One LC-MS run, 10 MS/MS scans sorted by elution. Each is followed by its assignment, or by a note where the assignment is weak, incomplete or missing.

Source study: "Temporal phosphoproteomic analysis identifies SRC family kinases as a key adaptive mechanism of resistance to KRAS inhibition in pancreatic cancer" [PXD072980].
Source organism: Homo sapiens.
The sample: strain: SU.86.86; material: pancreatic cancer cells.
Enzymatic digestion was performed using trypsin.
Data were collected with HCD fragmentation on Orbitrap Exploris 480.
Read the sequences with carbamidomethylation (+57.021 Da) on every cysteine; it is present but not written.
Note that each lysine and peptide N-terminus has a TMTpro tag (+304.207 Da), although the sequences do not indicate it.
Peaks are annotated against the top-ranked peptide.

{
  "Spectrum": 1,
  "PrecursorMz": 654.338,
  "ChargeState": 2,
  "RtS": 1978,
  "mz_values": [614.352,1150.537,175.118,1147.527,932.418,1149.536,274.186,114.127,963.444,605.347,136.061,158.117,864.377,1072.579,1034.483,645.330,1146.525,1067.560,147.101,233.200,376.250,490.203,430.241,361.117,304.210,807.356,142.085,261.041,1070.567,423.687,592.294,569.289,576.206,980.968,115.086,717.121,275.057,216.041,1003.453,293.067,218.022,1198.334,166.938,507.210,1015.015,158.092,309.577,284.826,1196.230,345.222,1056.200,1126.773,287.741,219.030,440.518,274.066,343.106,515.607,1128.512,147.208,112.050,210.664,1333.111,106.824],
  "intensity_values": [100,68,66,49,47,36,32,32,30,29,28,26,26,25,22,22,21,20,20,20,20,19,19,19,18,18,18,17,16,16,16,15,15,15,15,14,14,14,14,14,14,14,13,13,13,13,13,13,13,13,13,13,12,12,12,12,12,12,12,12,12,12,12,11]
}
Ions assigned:
175.118  y1 +R
274.186  y2 +V
345.222  y3 +A
932.418  y8
376.250  b1 +A
807.356  b4 +STY(ph)
864.377  b5 +G
963.444  b6 +V
1034.483  b7 +A
158.092  y1-17
605.347  precursor-98(2+)
645.330  precursor-18(2+)
216.041  imm(Y(ph))
Ranked matches:
1) ASTY(ph)GVAVR - 0.99
Calculated monoisotopic mass: 1306.6607 Da
Cleavages seen: 6 of 8
Measured neutral mass: 1306.661 Da

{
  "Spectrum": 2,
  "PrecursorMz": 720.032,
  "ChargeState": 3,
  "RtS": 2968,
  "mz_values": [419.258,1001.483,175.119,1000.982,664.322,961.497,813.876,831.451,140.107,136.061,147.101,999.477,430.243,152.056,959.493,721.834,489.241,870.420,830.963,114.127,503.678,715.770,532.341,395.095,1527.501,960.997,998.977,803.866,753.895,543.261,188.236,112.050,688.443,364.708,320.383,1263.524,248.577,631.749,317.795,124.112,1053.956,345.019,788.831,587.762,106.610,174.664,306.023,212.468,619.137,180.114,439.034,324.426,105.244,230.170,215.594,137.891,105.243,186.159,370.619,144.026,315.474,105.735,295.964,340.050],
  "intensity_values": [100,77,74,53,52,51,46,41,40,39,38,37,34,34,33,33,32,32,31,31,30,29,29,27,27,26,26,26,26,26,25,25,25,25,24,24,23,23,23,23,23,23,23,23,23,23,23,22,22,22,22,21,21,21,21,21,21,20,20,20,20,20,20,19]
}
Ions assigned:
175.119  y1 +R
489.241  y4 +AQD
664.322  y7(2+) +Y(ph)KY
721.834  y8(2+) +D
813.876  y10(2+) +PS
870.420  y11(2+) +L
419.258  b1 +N
532.341  b2 +L
831.451  b5 +PSD
753.895  b7(2+) +Y(ph)K
Ranked matches:
1) NLPSDY(ph)KYAQDR - 0.85
2) NLPSDYKY(ph)AQDR - 0.10
These differ only in where the modification sits.
Calculated monoisotopic mass: 2157.0753 Da
Cleavages seen: 7 of 11
Measured neutral mass: 2157.074 Da

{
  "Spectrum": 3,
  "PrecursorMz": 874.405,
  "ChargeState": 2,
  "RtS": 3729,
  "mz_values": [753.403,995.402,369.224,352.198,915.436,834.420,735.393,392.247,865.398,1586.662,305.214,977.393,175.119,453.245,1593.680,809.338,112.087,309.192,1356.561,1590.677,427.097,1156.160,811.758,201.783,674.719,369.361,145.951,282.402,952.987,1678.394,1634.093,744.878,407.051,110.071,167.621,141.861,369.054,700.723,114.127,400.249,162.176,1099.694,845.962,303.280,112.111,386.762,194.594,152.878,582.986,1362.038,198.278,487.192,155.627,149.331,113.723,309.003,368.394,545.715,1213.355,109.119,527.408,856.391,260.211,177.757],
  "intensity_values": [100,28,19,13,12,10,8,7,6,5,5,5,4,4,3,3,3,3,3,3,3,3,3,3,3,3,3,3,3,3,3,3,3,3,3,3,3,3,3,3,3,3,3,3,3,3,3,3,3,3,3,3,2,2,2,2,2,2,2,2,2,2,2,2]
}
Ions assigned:
175.119  y1 +R
369.224  y3 +PP
753.403  y6 +PWT
1356.561  y11
392.247  b1 +S
809.338  b4 +SSY(ph)
995.402  b6 +AD
352.198  y3-17
453.245  y4-17
735.393  y6-18
977.393  b6-18
865.398  precursor-18(2+)
112.087  imm(R-17)
305.214  intact tag
Ranked matches:
1) SSSY(ph)ADPWTPPR - 0.90
Calculated monoisotopic mass: 1746.7939 Da
Cleavages seen: 5 of 11
Measured neutral mass: 1746.795 Da

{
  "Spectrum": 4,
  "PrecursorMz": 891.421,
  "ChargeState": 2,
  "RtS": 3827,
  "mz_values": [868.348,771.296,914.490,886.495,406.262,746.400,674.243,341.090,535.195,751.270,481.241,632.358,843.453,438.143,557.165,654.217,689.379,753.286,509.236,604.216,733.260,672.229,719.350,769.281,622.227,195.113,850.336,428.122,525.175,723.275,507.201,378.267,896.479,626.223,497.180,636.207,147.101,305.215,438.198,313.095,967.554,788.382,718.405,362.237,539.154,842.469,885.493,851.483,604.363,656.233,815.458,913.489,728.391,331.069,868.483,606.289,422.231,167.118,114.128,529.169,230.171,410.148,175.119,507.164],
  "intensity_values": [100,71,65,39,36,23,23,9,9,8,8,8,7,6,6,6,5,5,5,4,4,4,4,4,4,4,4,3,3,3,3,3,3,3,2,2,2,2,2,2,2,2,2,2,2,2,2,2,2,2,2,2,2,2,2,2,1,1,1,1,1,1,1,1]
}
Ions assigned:
674.243  y5
771.296  y6 +P
868.348  y7 +P
406.262  b1 +T
632.358  b3 +PE
689.379  b4 +G
746.400  b5 +G
843.453  b6 +P
914.490  b7 +A
656.233  y5-18
753.286  y6-18
850.336  y7-18
728.391  b5-18
896.479  b7-18
378.267  a1
604.363  a3
718.405  a5
815.458  a6
886.495  a7
167.118  internal PP-28
195.113  internal PP
313.095  internal PY(ph)-28
331.069  internal Y(ph)S
341.090  internal PY(ph)
428.122  internal PY(ph)S
438.143  internal PPY(ph)
438.198  internal PEGGP
509.236  internal PEGGPA
525.175  internal PPY(ph)S
535.195  internal PPPY(ph)
557.165  internal PY(ph)SE
622.227  internal PPPY(ph)S
654.217  internal PPY(ph)SE
751.270  internal PPPY(ph)SE
305.215  intact tag
Ranked matches:
1) TPEGGPAPPPY(ph)SEV - 0.99
Calculated monoisotopic mass: 1780.8245 Da
Cleavages seen: 8 of 13
Measured neutral mass: 1780.827 Da

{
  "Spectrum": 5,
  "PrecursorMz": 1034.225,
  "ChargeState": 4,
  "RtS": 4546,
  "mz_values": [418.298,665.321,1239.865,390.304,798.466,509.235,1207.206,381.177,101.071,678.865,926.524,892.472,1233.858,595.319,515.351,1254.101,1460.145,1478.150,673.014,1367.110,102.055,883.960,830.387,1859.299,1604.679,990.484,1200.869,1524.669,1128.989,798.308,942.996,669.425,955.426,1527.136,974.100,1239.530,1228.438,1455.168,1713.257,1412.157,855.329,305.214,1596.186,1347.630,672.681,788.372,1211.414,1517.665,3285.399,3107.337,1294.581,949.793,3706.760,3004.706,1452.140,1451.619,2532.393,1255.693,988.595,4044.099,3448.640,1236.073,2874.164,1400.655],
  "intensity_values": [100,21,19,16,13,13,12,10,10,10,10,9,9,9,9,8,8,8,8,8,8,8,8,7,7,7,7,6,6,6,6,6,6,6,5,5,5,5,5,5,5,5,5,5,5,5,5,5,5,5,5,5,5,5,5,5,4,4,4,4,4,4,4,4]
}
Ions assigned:
665.321  y6
990.484  y9 +PLD
678.865  y12(2+) +PLR
892.472  y16(2+)
595.319  y16(3+)
942.996  y17(2+) +T
672.681  y18(3+) +M
830.387  y21(3+) +TEY(ph)
1367.110  y23(2+) +ED
1460.145  y25(2+) +GE
1524.669  y26(2+) +E
1604.679  y27(2+) +C
1239.530  y32(3+)
418.298  b1 +L
515.351  b2 +P
669.425  b4 +PG
798.466  b5 +E
926.524  b6 +Q
883.960  y16-17(2+)
1236.073  y21-18(2+)
1451.619  y25-17(2+)
390.304  a1
381.177  internal PPGE
509.235  internal PPGEQ
101.071  imm(Q)
102.055  imm(E)
305.214  intact tag
673.014  y18(3+) 13C
1239.865  y32(3+) 13C
Ranked matches:
1) LPPGEQCEGEEDTEY(ph)MTPSSRPLRPLDTSQSSR - 0.85
Calculated monoisotopic mass: 4132.8680 Da
Cleavages seen: 15 of 32
Measured neutral mass: 4132.871 Da

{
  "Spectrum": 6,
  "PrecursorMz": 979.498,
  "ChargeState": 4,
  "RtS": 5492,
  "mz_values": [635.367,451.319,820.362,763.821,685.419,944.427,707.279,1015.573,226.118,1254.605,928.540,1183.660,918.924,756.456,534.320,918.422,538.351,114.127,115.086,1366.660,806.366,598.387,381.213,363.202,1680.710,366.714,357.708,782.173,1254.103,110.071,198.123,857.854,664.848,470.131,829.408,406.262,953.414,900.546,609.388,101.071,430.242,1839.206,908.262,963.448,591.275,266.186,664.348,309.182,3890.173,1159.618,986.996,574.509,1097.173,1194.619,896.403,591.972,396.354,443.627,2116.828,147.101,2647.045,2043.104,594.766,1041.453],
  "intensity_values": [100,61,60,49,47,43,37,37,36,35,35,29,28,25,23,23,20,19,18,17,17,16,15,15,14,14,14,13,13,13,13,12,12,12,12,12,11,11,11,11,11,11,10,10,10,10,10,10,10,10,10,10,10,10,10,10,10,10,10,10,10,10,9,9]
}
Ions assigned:
451.319  y1 +K
598.387  y2 +F
685.419  y3 +S
756.456  y4 +A
1254.103  y19(2+)
1366.660  y21(2+) +PQ
406.262  b1 +T
534.320  b2 +Q
635.367  b3 +T
928.540  b6 +PPV
1015.573  b7 +S
1183.660  b9 +PA
1159.618  b19(2+)
1194.619  b20-17(2+)
900.546  a6
381.213  internal PPVS
101.071  imm(Q)
1254.605  y19(2+) 13C
Ranked matches:
1) TQTPPVSPAPQPTEERLPSSPVY(ph)EDAASFK - 0.90
Calculated monoisotopic mass: 3913.9636 Da
Cleavages seen: 12 of 29
Measured neutral mass: 3913.963 Da

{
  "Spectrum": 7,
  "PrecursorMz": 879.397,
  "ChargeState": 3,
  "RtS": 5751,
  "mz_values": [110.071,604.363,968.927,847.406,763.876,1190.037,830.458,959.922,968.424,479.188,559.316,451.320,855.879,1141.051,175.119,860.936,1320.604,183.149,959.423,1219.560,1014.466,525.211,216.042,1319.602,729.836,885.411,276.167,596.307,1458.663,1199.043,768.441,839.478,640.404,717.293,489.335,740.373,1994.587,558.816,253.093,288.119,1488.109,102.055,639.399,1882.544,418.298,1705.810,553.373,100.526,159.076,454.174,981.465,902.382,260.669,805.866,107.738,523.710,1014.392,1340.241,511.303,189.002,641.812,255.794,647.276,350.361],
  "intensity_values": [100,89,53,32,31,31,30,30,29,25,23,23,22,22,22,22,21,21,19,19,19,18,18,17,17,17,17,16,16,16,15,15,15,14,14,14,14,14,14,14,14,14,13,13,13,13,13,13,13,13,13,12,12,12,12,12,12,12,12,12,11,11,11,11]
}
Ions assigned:
175.119  y1 +R
276.167  y2 +T
418.298  b1 +I
489.335  b2 +A
604.363  b3 +D
830.458  b5 +PE
1014.466  y8-98
1319.602  y11-98
860.936  b13-98(2+)
479.188  internal DPEH
717.293  internal PEHDHT
102.055  imm(E)
110.071  imm(H)
216.042  imm(Y(ph))
1320.604  y11-98 13C
Ranked matches:
1) IADPEHDHTGFLT(ph)EY(ph)VATR - 0.90
2) IADPEHDHT(ph)GFLTEY(ph)VATR - 0.05
These differ only in where the modification sits.
Calculated monoisotopic mass: 2635.1682 Da
Cleavages seen: 6 of 18
Measured neutral mass: 2635.169 Da

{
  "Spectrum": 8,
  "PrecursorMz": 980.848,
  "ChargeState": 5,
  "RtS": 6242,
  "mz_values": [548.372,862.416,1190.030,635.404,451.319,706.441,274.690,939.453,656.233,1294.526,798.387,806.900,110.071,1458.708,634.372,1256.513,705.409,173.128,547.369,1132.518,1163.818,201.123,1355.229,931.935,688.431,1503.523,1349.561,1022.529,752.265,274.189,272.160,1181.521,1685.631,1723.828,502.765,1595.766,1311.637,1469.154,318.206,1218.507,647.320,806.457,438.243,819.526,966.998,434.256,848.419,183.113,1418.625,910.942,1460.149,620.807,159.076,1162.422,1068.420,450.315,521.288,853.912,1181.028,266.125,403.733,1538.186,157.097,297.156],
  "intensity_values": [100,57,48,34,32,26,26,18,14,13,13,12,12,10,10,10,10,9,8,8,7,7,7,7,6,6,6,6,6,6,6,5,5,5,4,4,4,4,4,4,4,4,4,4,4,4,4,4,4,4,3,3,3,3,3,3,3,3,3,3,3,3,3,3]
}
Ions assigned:
451.319  y1 +K
548.372  y2 +P
274.690  y2(2+)
635.404  y3 +S
318.206  y3(2+)
706.441  y4 +A
819.526  y5 +L
434.256  b1 +E
521.288  b2 +S
634.372  b3 +L
705.409  b4 +A
806.457  b5 +T
1022.529  b7 +SE
1311.637  b10 +MSA
1458.708  b11 +F
1595.766  b12 +H
798.387  b12(2+)
1723.828  b13 +Q
862.416  b13(2+)
910.942  b14(2+) +P
939.453  b15(2+) +G
1132.518  b18(2+) +PCE
1190.030  b19(2+) +D
1418.625  b23(2+)
1469.154  b24(2+) +T
1256.513  b30(3+)
1294.526  b31(3+) +N
688.431  y4-18
1181.028  b19-18(2+)
1181.521  b19-17(2+)
1460.149  b24-18(2+)
159.076  internal SA
173.128  internal SL-28
183.113  internal SL-18
201.123  internal SL
266.125  internal HQ
272.160  internal SLA
656.233  internal PGPCED
110.071  imm(H)
Ranked matches:
1) ESLATSEMSAFHQPGPCEDPSCLTHGDYY(ph)DNLSLASPK - 0.45
2) ESLATSEMSAFHQPGPCEDPSCLTHGDY(ph)YDNLSLASPK - 0.45
These differ only in where the modification sits.
Measured neutral mass: 4899.204 Da

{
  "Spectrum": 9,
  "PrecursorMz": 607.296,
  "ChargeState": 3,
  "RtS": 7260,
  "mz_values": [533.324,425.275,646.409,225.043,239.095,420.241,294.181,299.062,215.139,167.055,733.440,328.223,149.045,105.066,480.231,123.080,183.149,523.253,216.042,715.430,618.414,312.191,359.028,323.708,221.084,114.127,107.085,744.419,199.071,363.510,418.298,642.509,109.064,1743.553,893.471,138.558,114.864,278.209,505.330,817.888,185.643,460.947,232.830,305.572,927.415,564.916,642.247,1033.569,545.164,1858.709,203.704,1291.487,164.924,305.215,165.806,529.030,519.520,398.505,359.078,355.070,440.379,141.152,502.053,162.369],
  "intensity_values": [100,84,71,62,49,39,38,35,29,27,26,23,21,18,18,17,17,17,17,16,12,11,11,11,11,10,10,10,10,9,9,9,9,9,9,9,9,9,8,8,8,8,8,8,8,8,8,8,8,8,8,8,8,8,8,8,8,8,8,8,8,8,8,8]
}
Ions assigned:
523.253  y4
927.415  y8
420.241  b1 +D
533.324  b2 +L
646.409  b3 +L
733.440  b4 +S
893.471  b5 +C
215.139  y2-98
328.223  y3-98
425.275  y4-98
715.430  b4-18
505.330  a2
618.414  a3
305.215  intact tag
Ranked matches:
1) DLLSCTSSEPLT(ph)L - 0.98
Calculated monoisotopic mass: 1818.8647 Da
Cleavages seen: 6 of 12
Measured neutral mass: 1818.866 Da

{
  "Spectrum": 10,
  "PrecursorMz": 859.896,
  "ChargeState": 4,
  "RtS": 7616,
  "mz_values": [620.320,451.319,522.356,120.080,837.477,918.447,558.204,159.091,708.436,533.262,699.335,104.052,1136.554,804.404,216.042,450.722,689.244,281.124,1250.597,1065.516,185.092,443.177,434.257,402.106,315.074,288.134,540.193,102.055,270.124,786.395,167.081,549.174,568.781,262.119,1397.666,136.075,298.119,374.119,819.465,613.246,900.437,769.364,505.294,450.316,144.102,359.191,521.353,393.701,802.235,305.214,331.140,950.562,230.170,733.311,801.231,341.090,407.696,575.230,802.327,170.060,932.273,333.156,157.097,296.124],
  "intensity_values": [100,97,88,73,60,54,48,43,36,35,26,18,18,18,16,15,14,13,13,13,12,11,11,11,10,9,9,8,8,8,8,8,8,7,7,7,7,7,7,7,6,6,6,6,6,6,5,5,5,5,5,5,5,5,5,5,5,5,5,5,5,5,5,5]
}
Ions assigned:
451.319  y1 +K
522.356  y2 +A
708.436  y3 +W
837.477  y4 +E
950.562  y5 +I
434.257  b1 +E
505.294  b2 +A
620.320  b3 +D
804.404  b5 +PS
918.447  b6 +N
1065.516  b7 +F
1136.554  b8 +A
1250.597  b9 +N
1397.666  b10 +F
819.465  y4-18
786.395  b5-18
900.437  b6-18
157.097  internal PS-28
167.081  internal PS-18
185.092  internal PS
262.119  internal NF
315.074  internal FS(ph)
333.156  internal NFA
374.119  internal EED
402.106  internal S(ph)AY
443.177  internal PSEE
549.174  internal FS(ph)AY
558.204  internal PSEED
689.244  internal PSEEDM
102.055  imm(E)
104.052  imm(M)
120.080  imm(F)
136.075  imm(Y)
159.091  imm(W)
305.214  intact tag
Ranked matches:
1) EADPSNFANFS(ph)AYPSEEDMIEWAK - 0.50
2) EADPSNFANFSAY(ph)PSEEDMIEWAK - 0.30
3) EADPSNFANFSAYPS(ph)EEDMIEWAK - 0.15
These differ only in where the modification sits.
Measured neutral mass: 3435.555 Da